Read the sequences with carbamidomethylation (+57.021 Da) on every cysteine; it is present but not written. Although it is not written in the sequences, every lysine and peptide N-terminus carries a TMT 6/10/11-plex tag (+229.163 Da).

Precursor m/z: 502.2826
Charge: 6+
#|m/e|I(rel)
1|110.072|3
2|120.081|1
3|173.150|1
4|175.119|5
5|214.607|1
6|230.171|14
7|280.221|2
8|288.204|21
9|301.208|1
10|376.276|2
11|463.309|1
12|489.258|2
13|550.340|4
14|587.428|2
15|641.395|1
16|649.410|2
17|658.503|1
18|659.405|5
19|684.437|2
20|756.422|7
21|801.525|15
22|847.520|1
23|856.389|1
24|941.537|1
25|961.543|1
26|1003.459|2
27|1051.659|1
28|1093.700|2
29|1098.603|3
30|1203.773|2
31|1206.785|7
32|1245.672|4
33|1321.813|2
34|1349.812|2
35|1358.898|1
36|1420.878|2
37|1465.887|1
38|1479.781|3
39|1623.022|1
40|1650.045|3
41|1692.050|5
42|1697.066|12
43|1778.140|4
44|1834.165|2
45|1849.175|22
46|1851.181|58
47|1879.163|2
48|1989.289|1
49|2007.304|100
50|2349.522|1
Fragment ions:
110.072	H immonium
120.081	F immonium
175.119	y1
230.171	whole tag
301.208	b1
489.258	y3
641.395	b4
756.422	b5
961.543	y5
1098.603	y6
1245.672	y7
1465.887	b10-64
1479.781	y9
Candidate: APSRN[+0.9840]GM[+15.9949]VLKPHFHKDWQR, 90%
Formula: C127[13C]12H217N36[15N]3O33S | Monoisotopic mass: 3007.6535 Da | Intensity explained: 14% | From protein: Large ribosomal subunit protein eL13 (RPL13, P26373) | Species: Homo sapiens | Measured neutral mass: 3007.652 Da | Order not fixed by the main ion series: P2-R4, G6-K10, P11-H12, K15-D16, W17-Q18

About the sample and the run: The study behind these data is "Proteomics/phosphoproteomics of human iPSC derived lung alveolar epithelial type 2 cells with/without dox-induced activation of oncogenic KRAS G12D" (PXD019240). Derived from Homo sapiens. The peptides come from proteins digested with trypsin. Mass spectrometer: Q Exactive HF-X. Processing: isotope clusters collapsed and converted to charge 1; other peaks left as measured.